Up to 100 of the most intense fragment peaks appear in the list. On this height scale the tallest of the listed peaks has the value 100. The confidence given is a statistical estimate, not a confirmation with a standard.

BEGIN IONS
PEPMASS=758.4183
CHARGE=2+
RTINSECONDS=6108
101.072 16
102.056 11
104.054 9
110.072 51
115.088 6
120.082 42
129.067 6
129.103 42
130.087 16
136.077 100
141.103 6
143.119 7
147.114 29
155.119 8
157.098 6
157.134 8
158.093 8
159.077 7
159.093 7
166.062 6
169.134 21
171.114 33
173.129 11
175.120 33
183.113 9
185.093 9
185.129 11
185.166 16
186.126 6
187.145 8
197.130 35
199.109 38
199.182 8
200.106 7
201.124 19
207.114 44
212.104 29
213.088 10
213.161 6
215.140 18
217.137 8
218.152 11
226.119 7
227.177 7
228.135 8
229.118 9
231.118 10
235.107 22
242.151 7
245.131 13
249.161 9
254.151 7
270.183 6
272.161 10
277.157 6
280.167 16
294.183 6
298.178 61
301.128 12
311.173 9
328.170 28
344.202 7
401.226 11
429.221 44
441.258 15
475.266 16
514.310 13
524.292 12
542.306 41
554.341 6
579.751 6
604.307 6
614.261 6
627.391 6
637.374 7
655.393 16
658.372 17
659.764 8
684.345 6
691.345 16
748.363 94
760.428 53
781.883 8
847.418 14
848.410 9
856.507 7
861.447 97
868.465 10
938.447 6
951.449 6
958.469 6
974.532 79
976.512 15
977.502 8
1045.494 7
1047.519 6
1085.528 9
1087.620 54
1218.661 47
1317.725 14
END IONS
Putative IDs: {"TPVMLIIGSEGSGVR": "99%"}
Mods: none; Chemical formula: C65H114N18O21S; Precursor mass error: +6.2 ppm; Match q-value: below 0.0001; Protein's organism: Candida albicans; Observed mass: 1514.822 Da; Order taken from the database: T1-P2, G11-V14
Assignments:
  102.056 Imm-E
  104.054 Imm-M
  129.103 internal GV-CO
  157.098 internal GV
  158.093 y1-NH3
  169.134 internal PV-CO
  171.114 a2
  175.120 y1
  197.130 internal PV
  199.109 b2
  199.182 internal LI-CO
  217.137 internal ML-CO
  227.177 internal LI
  231.118 internal VM
  245.131 internal ML
  270.183 a3
  280.167 b3-H2O
  298.178 b3
  328.170 internal PVM
  344.202 internal VML
  401.226 a4
  429.221 b4
  441.258 internal PVML
  475.266 y5
  514.310 a5
  524.292 b5-H2O
  542.306 b5
  554.341 internal PVMLI
  604.307 y6
  627.391 a6
  637.374 b6-H2O
  655.393 b6
  691.345 y7
  748.363 y8
  861.447 y9
  974.532 y10
  1087.620 y11
  1218.661 y12
  1317.725 y13

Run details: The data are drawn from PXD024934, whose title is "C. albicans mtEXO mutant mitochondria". Organism(s): Candida albicans. Conditions of this sample: material: isolated mitochondria; extract: FASP trypsin digest. Proteolysis was carried out with trypsin. Fragmentation by HCD; spectra measured on LTQ Orbitrap Elite.